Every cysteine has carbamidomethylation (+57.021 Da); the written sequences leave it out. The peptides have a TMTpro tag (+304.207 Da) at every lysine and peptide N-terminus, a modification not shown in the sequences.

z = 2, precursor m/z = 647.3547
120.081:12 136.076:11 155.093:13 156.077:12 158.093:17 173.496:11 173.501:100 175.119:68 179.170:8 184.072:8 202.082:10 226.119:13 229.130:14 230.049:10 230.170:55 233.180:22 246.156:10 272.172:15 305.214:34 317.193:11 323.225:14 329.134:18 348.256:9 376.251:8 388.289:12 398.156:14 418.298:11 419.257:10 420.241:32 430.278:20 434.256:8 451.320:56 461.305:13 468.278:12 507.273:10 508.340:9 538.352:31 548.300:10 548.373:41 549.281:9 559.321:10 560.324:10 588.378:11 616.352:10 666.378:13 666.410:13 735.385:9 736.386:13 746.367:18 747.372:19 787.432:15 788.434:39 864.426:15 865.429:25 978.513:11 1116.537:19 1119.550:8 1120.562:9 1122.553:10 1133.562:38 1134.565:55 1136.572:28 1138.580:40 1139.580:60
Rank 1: SDVEELAAR
P(correct): 0.98
Formula: C48[13C]7H93N13[15N]2O20; Monoisotopic mass: 1292.6897 Da; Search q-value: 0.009; Protein match: Rap associating with DIL domain (Radil, A0A8I5ZWZ1); Position in protein: 201-209; Protein's organism: Rattus norvegicus; Observed mass: 1292.695 Da; Stretches of unproven order: S1-D2, V3-E4
Fragment assignments: y1-NH3 158.093, y1 175.119, y2-NH3 229.130, y2 246.156, whole tag 305.214, y3 317.193, y4 430.278, b2 507.273, y5 559.321, b4 735.385, y7 787.432, b5 864.426

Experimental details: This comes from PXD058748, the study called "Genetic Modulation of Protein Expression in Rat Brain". Organism(s): Rattus norvegicus. The sample: material: whole brain. Protease for the digest: trypsin. Recorded with HCD fragmentation (instrument: Orbitrap Fusion).